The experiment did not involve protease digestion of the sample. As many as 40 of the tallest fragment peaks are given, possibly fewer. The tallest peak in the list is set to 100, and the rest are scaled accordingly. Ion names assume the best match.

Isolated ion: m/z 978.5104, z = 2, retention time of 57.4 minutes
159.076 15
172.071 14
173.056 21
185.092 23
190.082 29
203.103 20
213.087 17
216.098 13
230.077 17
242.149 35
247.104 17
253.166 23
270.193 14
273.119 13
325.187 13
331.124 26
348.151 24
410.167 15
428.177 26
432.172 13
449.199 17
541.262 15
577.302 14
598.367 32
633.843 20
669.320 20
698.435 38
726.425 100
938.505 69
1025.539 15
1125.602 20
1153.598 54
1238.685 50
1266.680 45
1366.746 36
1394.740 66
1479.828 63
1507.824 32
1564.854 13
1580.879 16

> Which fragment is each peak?
y2 +NG at 190.082, y3 +G at 247.104, y4 +T at 348.151, y5 +T at 449.199, b2 +LR at 270.193, b5 +TLN at 598.367, b6 +Q at 726.425, b8 +PD at 938.505, b9 +S at 1025.539, b10 +Q at 1153.598, b10^2+ at 577.302, b11 +L at 1266.680, b11^2+ at 633.843, b12 +Q at 1394.740, b13 +L at 1507.824, y2-H2O at 172.071, y2-NH3 at 173.056, y3-NH3 at 230.077, y4-NH3 at 331.124, y5-NH3 at 432.172, b2-NH3 at 253.166, a6 at 698.435, a10 at 1125.602, a11 at 1238.685, a12 at 1366.746, a13 at 1479.828, internal TG at 159.076, internal PD-CO at 185.092, internal TT at 203.103, internal PD at 213.087, internal SQ at 216.098, internal QL at 242.149, internal TGN at 273.119, internal QPDS at 428.177, internal PDSQL at 541.262, internal PDSQLQ at 669.320

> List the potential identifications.
- LRTLNQPDSQLQLTTGNG (confidence 99%)

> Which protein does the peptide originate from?
Alpha-1-antitrypsin (SERPINA1, P01009), residues 124 to 141.